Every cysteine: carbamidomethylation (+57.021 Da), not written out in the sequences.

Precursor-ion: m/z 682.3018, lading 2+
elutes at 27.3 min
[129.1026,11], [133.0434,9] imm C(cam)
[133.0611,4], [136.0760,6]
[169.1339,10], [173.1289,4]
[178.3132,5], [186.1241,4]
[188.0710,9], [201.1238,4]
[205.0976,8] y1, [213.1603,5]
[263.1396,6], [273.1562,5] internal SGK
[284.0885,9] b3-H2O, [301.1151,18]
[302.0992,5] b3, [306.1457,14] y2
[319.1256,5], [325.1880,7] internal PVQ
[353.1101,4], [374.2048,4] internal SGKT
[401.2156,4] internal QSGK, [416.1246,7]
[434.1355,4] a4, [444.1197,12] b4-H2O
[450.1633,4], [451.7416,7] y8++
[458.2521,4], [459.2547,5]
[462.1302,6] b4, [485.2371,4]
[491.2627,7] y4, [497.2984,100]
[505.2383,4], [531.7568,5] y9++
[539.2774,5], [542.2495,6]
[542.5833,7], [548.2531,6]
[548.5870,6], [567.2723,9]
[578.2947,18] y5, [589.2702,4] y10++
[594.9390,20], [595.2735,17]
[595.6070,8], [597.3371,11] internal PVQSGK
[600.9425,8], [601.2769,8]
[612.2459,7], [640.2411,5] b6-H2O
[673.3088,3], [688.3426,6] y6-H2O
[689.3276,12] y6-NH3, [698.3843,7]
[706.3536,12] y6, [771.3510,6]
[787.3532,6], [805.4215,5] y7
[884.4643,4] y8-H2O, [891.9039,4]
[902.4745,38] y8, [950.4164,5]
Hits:
  EGDCPVQSGKTW - 0.99
Modifications: only the fixed ones
Monoisotopic mass: 1362.5874 Da
Share of listed intensity explained: 38%
From protein: Kininogen-1 (KNG1, P01042)
Neutral mass: 1362.589 Da
Cleavage: one end was not made by the enzyme

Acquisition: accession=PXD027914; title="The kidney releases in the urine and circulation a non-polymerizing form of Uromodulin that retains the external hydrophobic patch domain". Taxon: Homo sapiens. Sample conditions: method: Orbitrap Fusion Lumos, chymotrypsin digest, EThcD. The proteins underwent chymotrypsin digestion. These are HCD spectra.